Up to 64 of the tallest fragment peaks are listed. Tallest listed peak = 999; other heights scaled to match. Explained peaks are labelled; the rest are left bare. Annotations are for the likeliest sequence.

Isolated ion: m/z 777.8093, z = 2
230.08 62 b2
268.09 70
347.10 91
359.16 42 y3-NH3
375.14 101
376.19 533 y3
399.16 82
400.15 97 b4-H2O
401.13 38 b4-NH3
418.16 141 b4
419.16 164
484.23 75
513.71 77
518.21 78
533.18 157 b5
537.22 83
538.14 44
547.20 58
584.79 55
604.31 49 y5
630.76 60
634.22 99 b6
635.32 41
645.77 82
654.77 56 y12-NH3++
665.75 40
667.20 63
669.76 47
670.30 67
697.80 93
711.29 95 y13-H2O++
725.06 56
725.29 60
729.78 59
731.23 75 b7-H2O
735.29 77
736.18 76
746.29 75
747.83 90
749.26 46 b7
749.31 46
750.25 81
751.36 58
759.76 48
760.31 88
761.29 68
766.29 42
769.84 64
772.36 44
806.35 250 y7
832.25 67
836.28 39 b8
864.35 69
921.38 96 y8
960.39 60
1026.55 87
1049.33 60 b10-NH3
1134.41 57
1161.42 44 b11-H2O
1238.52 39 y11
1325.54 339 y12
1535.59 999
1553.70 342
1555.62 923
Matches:
- DNSTDTDSDDISNR	0.99
Modifications: none
Elemental formula: C57H91N19O32
Monoisotopic mass: 1553.6078 Da
Precursor mass error: -2.4 ppm
Source protein: NuA3 HAT complex component NTO1 (NTO1, Q12311)
Position in protein: 42-55
Stretches of unproven order: D1-N2, D10-I11, S12-R14

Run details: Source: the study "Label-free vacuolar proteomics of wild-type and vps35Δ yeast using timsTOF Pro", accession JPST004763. Organism(s): Saccharomyces cerevisiae. Protein digestion was performed with trypsin. Measurements were performed with timsTOF Pro as the instrument.